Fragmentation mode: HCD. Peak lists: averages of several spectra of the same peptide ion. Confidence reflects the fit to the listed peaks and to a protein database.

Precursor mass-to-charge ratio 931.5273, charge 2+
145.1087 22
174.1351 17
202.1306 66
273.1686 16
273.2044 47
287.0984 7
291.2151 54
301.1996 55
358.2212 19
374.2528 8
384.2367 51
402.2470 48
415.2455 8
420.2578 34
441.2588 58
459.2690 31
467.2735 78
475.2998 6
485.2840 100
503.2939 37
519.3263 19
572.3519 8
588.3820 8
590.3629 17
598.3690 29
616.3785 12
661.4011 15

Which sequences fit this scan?
[iTRAQ4plex]-GVTTIIGGGDSVAAVEK[iTRAQ4plex], firm

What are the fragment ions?
  485.28 b4-H2O
  202.13 b1
  301.20 b2
  291.22 y1
  384.24 b3-H2O
  402.25 b3
  273.20 a2
  503.29 b4
  420.26 y2
  598.37 b5-H2O
  145.11 cleaved tag
  519.33 y3
  590.36 y4
  174.14 a1
  661.40 y5
  616.38 b5
  572.35 y4-H2O
  374.25 a3
  588.38 a5
  287.10 int(GGGD)
  475.30 a4

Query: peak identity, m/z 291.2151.
The m/z 291.2151 peak is y1, meaning the last residue (K), charge 1+.

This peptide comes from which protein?
Phosphoglycerate kinase 1, chloroplastic (PGK1, Q9LD57), residues 425 to 441; it is shared, with other genes numbering 2.